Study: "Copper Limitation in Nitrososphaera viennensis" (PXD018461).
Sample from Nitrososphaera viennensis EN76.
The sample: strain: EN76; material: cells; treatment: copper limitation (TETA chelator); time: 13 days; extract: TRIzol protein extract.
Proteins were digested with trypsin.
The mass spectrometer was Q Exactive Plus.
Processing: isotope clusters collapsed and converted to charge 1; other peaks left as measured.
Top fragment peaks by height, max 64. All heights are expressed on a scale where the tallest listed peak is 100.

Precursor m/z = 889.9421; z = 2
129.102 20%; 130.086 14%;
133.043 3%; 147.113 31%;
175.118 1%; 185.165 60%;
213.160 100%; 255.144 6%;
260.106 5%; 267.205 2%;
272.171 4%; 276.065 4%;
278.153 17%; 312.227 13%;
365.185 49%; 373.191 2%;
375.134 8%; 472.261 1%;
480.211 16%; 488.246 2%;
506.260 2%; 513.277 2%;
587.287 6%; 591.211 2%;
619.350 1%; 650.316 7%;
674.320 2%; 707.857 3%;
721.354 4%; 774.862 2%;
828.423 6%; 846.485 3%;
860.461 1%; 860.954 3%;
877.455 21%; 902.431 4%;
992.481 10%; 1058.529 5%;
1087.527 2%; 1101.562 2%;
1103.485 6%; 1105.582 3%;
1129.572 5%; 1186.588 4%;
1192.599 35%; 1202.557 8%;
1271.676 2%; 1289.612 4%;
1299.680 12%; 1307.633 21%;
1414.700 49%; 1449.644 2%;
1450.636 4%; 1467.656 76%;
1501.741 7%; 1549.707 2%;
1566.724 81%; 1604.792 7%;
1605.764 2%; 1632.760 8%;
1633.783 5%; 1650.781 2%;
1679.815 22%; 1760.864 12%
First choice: VLVC[Carbamidomethyl]DSIDRAGIDSMK - firm
PTMs: carbamidomethylation on C4 | Elemental formula: C73H127N21O26S2 | Precursor error: -0.3 ppm | Explained intensity: 90% | Bond coverage: 15 of 15 | Protein match: 2-hydroxyacid dehydrogenase (NVIE_016370, A0A060HH33) | Residues: 10-25 | Organism: Nitrososphaera viennensis | Stretches of unproven order: none
Labelled peaks:
129.102 20% (y1-18); 130.086 14% (y1-17);
133.043 3% (imm(C(cam))); 147.113 31% (y1);
175.118 1% (n/a); 185.165 60% (a2);
213.160 100% (b2); 255.144 6% (n/a);
260.106 5% (int(VC[Carbamidomethyl])); 267.205 2% (n/a);
272.171 4% (n/a); 276.065 4% (int(C[Carbamidomethyl]D));
278.153 17% (y2); 312.227 13% (b3);
365.185 49% (y3); 373.191 2% (int(LVC[Carbamidomethyl]));
375.134 8% (int(VC[Carbamidomethyl]D)); 472.261 1% (b4);
480.211 16% (y4); 488.246 2% (n/a);
506.260 2% (n/a); 513.277 2% (n/a);
587.287 6% (b5); 591.211 2% (n/a);
619.350 1% (n/a); 650.316 7% (y6);
674.320 2% (b6); 707.857 3% (b13^2);
721.354 4% (y7); 774.862 2% (y14-18^2);
828.423 6% (n/a); 846.485 3% (n/a);
860.461 1% (n/a); 860.954 3% (n/a);
877.455 21% (y8); 902.431 4% (b8);
992.481 10% (y9); 1058.529 5% (b9);
1087.527 2% (n/a); 1101.562 2% (n/a);
1103.485 6% (n/a); 1105.582 3% (n/a);
1129.572 5% (b10); 1186.588 4% (b11);
1192.599 35% (y11); 1202.557 8% (n/a);
1271.676 2% (a12); 1289.612 4% (y12-18);
1299.680 12% (b12); 1307.633 21% (y12);
1414.700 49% (b13); 1449.644 2% (y13-18);
1450.636 4% (y13-17); 1467.656 76% (y13);
1501.741 7% (b14); 1549.707 2% (y14-17);
1566.724 81% (y14); 1604.792 7% (n/a);
1605.764 2% (n/a); 1632.760 8% (b15);
1633.783 5% (n/a); 1650.781 2% (n/a);
1679.815 22% (y15); 1760.864 12% (n/a)